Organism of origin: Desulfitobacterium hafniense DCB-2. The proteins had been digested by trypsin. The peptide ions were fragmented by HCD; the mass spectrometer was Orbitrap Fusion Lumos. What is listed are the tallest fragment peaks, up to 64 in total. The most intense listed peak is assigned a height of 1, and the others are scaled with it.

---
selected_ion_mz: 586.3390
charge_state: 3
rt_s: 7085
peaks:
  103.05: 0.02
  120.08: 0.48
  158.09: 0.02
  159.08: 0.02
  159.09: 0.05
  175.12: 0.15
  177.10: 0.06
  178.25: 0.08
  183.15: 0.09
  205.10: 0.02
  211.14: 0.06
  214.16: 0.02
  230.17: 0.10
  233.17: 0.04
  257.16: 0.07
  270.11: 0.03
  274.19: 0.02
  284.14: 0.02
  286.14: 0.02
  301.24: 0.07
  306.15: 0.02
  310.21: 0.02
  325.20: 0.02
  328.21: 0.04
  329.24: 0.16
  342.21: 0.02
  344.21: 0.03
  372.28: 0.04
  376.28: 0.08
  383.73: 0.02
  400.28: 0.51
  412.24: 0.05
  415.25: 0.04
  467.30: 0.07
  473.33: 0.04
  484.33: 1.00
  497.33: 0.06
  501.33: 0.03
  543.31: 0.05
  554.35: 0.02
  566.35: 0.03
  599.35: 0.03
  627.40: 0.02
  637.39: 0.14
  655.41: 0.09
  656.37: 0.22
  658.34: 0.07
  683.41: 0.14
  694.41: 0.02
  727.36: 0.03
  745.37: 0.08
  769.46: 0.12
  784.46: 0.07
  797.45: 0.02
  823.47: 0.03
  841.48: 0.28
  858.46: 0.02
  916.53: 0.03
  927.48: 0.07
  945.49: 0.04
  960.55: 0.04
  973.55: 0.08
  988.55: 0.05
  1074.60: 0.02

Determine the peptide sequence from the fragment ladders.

A neutral mass of 1755.995 Da follows from the precursor at m/z 586.3390 with charge 3+.

y ladder as read from the C-terminus, with water plus a proton (19.018) as the base:
y1 175.12: +156.10 = R
y2 274.19: +99.07 = V
y4 484.33: +210.14 = a gap that could be L/I + P
y5 599.35: +115.02 = D
y6 656.37: +57.02 = G
y7 769.46: +113.09 = L/I
y8 916.53: +147.07 = F
y9 973.55: +57.02 = G
y10 1074.60: +101.05 = T
Final y -> MH+: 682.40 = an unread stretch

b series, N-terminal residue first, counted from a proton (1.007):
b1 329.24: +328.23 = V with the terminal +229.16
b2 400.28: +71.04 = A
b3 497.33: +97.05 = P
b4 683.41: +186.08 = W
b5 784.46: +101.05 = T
b6 841.48: +57.02 = G
b7 988.55: +147.07 = F

From these steps alone: (+229.16)-VAPWTGFLGD(210.14 Da)VR. L = Leu or Ile.

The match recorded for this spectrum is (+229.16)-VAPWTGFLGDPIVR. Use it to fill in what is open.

Gap 210.14 -> PI (210.137)
Calculated mass 1755.987 Da; observed 1755.995 Da.

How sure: almost certain
Fragment annotation:
- F immonium, 120.08
- y1-NH3, 158.09
- internal TG, 159.08
- W immonium, 159.09
- y1, 175.12
- internal GF-CO, 177.10
- internal PI-CO, 183.15
- internal GF, 205.10
- internal PI, 211.14
- intact tag, 230.17
- y2-NH3, 257.16
- internal GDP, 270.11
- y2, 274.19
- internal PW, 284.14
- internal LGD, 286.14
- a1, 301.24
- internal TGF, 306.15
- internal PIV, 310.21
- b1, 329.24
- a2, 372.28
- b2, 400.28
- y4-NH3, 467.30
- y4, 484.33
- b3, 497.33
- y5, 599.35
- a4, 655.41
- y6, 656.37
- b4, 683.41
- y7, 769.46
- b5, 784.46
- b6-H2O, 823.47
- b6, 841.48
- y8, 916.53
- a7, 960.55
- y9, 973.55
- b7, 988.55
- y10, 1074.60